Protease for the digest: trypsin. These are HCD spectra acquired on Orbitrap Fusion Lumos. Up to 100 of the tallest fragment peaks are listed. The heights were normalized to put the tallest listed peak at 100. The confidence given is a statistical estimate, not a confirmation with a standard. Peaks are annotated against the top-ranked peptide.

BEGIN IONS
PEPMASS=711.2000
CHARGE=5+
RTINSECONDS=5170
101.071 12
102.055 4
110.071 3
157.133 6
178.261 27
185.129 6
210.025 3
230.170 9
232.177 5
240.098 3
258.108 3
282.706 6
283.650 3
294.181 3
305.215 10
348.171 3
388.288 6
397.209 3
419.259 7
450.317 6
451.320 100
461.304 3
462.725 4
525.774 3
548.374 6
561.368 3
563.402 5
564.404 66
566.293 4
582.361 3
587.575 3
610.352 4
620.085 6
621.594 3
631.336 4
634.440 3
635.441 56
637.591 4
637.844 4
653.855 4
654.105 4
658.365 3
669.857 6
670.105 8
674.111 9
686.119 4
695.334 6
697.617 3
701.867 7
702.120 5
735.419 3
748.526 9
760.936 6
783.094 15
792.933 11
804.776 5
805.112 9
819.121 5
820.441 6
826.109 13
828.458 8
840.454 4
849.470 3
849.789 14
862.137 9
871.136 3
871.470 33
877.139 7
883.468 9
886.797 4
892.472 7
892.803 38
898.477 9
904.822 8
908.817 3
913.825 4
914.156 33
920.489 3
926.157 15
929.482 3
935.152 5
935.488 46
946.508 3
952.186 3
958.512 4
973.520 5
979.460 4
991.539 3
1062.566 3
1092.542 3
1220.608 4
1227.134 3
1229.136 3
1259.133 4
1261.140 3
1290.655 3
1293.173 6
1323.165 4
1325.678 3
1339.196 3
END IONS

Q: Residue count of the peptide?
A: A total of 22 residues.

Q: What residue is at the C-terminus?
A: Lysine, i.e. K.

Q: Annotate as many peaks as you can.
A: 101.071 is immonium Q, 102.055 is immonium E, 110.071 is immonium H, 157.133 is IA-CO internal, 185.129 is IA internal, 240.098 is EQ-H2O internal, 258.108 is EQ internal, 282.706 is y2 2+, 305.215 is whole tag, 419.259 is b1, 451.320 is y1, 564.404 is y2, 566.293 is b2, 631.336 is b3-CH4SO, 635.441 is y3, 695.334 is b3, 735.419 is b7 2+, 748.526 is y4, 783.094 is b14 3+, 792.933 is b8 2+, 826.109 is b15 3+, 849.470 is b9 2+, 849.789 is b16 3+, 892.803 is b17 3+, 935.488 is b18 3+, 973.520 is b11-NH3 2+

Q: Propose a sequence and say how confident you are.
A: (tmtpro)-NM(ox)EQTIK(tmtpro)DLQHRLDEAEQIALK(tmtpro) - high

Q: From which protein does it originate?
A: Myosin-6 (Myh6, Q02566), residues 1787 to 1808; the same sequence is also encoded elsewhere (other genes: 1).

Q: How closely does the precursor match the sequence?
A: By calculation the m/z is 711.1993, which means an error of +1.0 ppm.